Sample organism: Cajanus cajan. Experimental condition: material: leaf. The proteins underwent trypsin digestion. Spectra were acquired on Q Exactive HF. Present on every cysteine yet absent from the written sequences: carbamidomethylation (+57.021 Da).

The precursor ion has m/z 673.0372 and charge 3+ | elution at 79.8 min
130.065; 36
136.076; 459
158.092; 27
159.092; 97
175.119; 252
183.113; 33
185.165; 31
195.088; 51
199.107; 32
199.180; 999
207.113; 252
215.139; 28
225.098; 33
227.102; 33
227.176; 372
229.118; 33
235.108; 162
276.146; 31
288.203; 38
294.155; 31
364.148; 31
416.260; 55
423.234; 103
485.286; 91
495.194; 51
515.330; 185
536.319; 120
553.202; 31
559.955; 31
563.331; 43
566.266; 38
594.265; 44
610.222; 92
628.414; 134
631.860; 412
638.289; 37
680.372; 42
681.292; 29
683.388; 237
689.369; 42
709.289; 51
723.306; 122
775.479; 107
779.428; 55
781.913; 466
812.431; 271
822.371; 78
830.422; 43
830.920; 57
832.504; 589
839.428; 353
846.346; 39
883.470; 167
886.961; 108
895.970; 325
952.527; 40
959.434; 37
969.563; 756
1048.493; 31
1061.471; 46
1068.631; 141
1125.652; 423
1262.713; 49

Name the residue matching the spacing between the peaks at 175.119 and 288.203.
The gap equals 113.084 and corresponds to leucine or isoleucine (L/I), which has a residue mass of 113.084.

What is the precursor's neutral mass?
It is 2016.090 Da, since (m/z − 1.00728) × 3 gives that value.

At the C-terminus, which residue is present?
R, that is, arginine.

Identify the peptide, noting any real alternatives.
- LIIDGQDHGVHGFIVQLR | 99%

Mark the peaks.
175.119 (y1+ +R), 288.203 (y2+ +L), 416.260 (y3+ +Q), 515.330 (y4+ +V), 628.414 (y5+ +I), 775.479 (y6+ +F), 832.504 (y7+ +G), 969.563 (y8+ +H), 485.286 (y8++), 1068.631 (y9+ +V), 1125.652 (y10+ +G), 563.331 (y10++), 1262.713 (y11+ +H), 631.860 (y11++), 689.369 (y12++ +D), 781.913 (y14++ +GQ), 839.428 (y15++ +D), 559.955 (y15+++), 895.970 (y16++ +I), 227.176 (b2+ +LI), 158.092 (y1-NH3+), 680.372 (y12-H2O++), 830.422 (y15-H2O++), 830.920 (y15-NH3++), 886.961 (y16-H2O++), 199.180 (a2+), 195.088 (internal HG), 229.118 (internal ID), 294.155 (internal HGV)